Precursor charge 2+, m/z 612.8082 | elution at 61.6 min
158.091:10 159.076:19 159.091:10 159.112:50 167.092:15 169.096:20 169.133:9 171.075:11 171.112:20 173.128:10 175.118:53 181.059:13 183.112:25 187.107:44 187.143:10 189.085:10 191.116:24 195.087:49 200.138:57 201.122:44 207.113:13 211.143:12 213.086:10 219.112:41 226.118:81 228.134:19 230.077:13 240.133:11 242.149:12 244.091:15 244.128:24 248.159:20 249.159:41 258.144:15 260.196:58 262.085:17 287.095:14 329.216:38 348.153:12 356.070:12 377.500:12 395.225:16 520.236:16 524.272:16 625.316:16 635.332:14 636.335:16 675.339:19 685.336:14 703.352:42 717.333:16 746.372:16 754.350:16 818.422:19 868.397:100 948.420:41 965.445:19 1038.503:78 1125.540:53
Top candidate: VSGINETEFTK [confident, 99%]
PTMs: none
Chemical formula: C53H85N13O20
Matched intensity: 37%
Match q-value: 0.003
Neutral mass: 1223.602 Da
Peak assignments:
158.091 10 unassigned
159.076 19 unassigned
159.091 10 unassigned
159.112 50 a2
167.092 15 unassigned
169.096 20 b2-H2O
169.133 9 unassigned
171.075 11 unassigned
171.112 20 unassigned
173.128 10 unassigned
175.118 53 unassigned
181.059 13 unassigned
183.112 25 unassigned
187.107 44 b2
187.143 10 unassigned
189.085 10 unassigned
191.116 24 unassigned
195.087 49 unassigned
200.138 57 unassigned
201.122 44 unassigned
207.113 13 unassigned
211.143 12 unassigned
213.086 10 unassigned
219.112 41 unassigned
226.118 81 b3-H2O
228.134 19 unassigned
230.077 13 unassigned
240.133 11 int(SGI-H2O)
242.149 12 unassigned
244.091 15 unassigned
244.128 24 b3
248.159 20 y2
249.159 41 unassigned
258.144 15 int(SGI)
260.196 58 unassigned
262.085 17 unassigned
287.095 14 unassigned
329.216 38 unassigned
348.153 12 unassigned
356.070 12 unassigned
377.500 12 unassigned
395.225 16 y3
520.236 16 unassigned
524.272 16 y4
625.316 16 y5
635.332 14 unassigned
636.335 16 unassigned
675.339 19 unassigned
685.336 14 unassigned
703.352 42 unassigned
717.333 16 unassigned
746.372 16 unassigned
754.350 16 y6
818.422 19 unassigned
868.397 100 y7
948.420 41 unassigned
965.445 19 unassigned
1038.503 78 y9
1125.540 53 y10

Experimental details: For digestion, trypsin was used. These spectra were measured on Q Exactive.